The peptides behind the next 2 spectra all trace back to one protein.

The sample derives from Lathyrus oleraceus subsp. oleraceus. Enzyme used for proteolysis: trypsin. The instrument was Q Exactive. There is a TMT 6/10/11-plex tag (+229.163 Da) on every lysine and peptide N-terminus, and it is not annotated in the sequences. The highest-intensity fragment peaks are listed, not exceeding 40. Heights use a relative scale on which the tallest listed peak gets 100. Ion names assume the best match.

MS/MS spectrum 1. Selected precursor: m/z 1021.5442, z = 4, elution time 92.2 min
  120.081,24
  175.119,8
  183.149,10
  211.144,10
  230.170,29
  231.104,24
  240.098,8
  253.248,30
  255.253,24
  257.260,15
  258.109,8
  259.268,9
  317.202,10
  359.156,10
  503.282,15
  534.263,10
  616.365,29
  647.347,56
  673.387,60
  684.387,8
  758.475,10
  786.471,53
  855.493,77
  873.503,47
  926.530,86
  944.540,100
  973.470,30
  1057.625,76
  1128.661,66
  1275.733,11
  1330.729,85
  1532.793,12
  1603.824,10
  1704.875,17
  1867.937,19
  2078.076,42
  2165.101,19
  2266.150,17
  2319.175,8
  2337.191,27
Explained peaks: y1 +R at 175.119, y5 at 534.263, y6 +I at 647.347, y9 +PND at 973.470, y10 +K at 1330.729, y12 +SD at 1532.793, y13 +A at 1603.824, y14 +T at 1704.875, y15 +Y at 1867.937, y17 +PL at 2078.076, y18 +S at 2165.101, y19 +T at 2266.150, y20 +A at 2337.191, b1 +S at 317.202, b2 +W at 503.282, b3 +L at 616.365, b4 +G at 673.387, b5 +I at 786.471, b6 +S at 873.503, b7 +A at 944.540, b8 +L at 1057.625, b9 +A at 1128.661, b10 +F at 1275.733, y20-H2O at 2319.175, b6-H2O at 855.493, b7-H2O at 926.530, a5 at 758.475, internal PL-CO at 183.149, internal PL at 211.144, internal EQ-H2O at 240.098, internal EQ at 258.109, internal TEQ at 359.156, internal DKPN at 684.387, imm(F) at 120.081, whole tag at 230.170
Hits:
1) SWLGISALAFTEQIATSPLYTASDKPNDIGNSTR	0.99

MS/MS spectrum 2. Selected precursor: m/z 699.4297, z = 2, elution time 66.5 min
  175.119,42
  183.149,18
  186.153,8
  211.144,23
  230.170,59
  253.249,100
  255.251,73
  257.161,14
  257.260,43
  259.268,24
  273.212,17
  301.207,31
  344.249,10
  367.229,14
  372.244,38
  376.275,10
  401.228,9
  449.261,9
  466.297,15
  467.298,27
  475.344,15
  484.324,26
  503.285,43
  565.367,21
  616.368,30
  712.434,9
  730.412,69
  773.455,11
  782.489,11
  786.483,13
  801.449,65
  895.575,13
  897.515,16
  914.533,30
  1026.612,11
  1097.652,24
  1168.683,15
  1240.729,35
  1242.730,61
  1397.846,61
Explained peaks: y1 +R at 175.119, y4 +PIV at 484.324, y7 +NAL at 782.489, y8 +L at 895.575, y9 +M at 1026.612, y10 +A at 1097.652, b1 +A at 301.207, b2 +A at 372.244, b3 +M at 503.285, b4 +L at 616.368, b5 +N at 730.412, b6 +A at 801.449, b7 +L at 914.533, y2-NH3 at 257.161, y4-NH3 at 467.298, a1 at 273.212, a2 at 344.249, a6 at 773.455, parent at 1397.846, internal LP-CO at 183.149, internal LP at 211.144, whole tag at 230.170
Hits:
1) AAMLNALPIVR	0.99

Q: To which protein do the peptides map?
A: CBS domain-containing protein (KIW84_058323, A0A9D4X4N2, Pisum sativum).

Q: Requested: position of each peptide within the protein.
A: AAMLNALPIVR (247-257), SWLGISALAFTEQIATSPLYTASDKPNDIGNSTR (296-329).

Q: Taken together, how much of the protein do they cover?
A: The protein has 387 residues and they cover 45 of them (12%).